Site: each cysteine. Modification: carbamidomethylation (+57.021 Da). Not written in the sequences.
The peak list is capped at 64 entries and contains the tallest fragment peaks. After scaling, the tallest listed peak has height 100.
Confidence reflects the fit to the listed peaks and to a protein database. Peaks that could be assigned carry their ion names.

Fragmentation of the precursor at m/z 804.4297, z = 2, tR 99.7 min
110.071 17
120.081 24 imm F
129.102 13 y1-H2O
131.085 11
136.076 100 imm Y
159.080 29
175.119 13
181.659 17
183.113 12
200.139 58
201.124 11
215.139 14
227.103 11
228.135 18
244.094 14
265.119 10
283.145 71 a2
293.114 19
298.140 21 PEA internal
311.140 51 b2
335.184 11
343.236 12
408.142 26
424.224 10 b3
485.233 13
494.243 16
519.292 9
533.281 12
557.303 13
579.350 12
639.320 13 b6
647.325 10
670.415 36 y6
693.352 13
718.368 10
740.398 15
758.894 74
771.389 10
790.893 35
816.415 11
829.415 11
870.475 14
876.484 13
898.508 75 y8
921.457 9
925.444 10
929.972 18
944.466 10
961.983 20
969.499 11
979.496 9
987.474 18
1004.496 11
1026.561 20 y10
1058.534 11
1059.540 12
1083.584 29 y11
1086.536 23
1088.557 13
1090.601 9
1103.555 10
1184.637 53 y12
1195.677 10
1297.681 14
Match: YFITGGAPMPEALIK
Probability: 0.99
Lower-ranked matches: nothing close
Monoisotopic mass: 1606.8429 Da | Matched intensity: 39% | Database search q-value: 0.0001 | Protein match: Long-chain-fatty-acid--CoA ligase FadD13 (fadD13, P9WQ37) | Protein's organism: Mycobacterium tuberculosis | Residues the ladder does not order: Y1-F2, P8-M9, P10-K15

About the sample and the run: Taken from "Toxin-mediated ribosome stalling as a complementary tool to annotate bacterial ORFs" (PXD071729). The sample was taken from Mycobacterium tuberculosis H37Rv. Proteolysis: trypsin. The measurements were made on Orbitrap Eclipse.